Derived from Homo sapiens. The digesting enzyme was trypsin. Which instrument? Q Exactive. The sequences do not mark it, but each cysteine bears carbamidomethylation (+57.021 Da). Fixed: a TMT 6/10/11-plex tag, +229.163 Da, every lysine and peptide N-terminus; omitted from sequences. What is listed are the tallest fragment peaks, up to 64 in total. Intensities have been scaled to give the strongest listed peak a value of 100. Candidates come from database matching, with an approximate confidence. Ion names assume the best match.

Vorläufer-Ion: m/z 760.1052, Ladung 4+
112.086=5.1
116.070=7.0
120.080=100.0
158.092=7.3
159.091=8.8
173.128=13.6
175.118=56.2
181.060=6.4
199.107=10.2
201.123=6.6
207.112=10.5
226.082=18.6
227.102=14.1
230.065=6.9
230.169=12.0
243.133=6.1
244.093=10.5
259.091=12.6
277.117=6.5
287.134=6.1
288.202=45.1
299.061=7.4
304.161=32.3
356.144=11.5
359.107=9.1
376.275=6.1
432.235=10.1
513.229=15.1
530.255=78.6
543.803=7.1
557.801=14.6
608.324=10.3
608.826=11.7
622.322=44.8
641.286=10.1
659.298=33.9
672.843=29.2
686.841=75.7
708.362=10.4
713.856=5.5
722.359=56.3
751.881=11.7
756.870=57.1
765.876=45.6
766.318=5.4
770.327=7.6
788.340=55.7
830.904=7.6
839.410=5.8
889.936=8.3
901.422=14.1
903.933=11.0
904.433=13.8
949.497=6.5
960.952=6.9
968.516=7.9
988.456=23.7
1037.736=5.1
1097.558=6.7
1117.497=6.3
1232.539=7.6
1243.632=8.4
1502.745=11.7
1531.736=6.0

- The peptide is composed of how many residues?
  23 residues long.

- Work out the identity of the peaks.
  175.118 = y1 | 304.161 = y2 | 530.255 = y4 | 659.298 = y5 | 788.340 = y6 | 901.422 = y7 | 988.456 = y8 | 1117.497 = y9 | 557.801 = b7^2+ | 1243.632 = b8 | 622.322 = b8^2+ | 686.841 = b9^2+ | 722.359 = b10^2+ | 765.876 = b11^2+ | 839.410 = b12^2+ | 903.933 = b13^2+ | 960.952 = b14^2+ | 158.092 = y1-NH3 | 287.134 = y2-NH3 | 513.229 = y4-NH3 | 641.286 = y5-H2O | 770.327 = y6-H2O | 968.516 = b6-NH3 | 1097.558 = b7-NH3 | 756.870 = b11-H2O^2+ | 830.904 = b12-NH3^2+ | 173.128 = SI-CO internal | 199.107 = EP-CO internal | 201.123 = SI internal | 226.082 = EN-H2O internal | 227.102 = EP internal | 243.133 = IE internal | 244.093 = EN internal | 259.091 = EE internal | 277.117 = FE internal | 356.144 = EEP internal | 112.086 = imm(R-NH3) | 120.080 = imm(F) | 230.169 = tag ion | 904.433 = b13^2+ isotope

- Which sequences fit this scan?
  VIREEEEEEASFENESIEEPEER
How sure: 0.99
Next best: none close

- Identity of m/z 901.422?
  The peak at m/z 901.422 is the ion y7, which here means the last 7 residues (IEEPEER), charge 1+.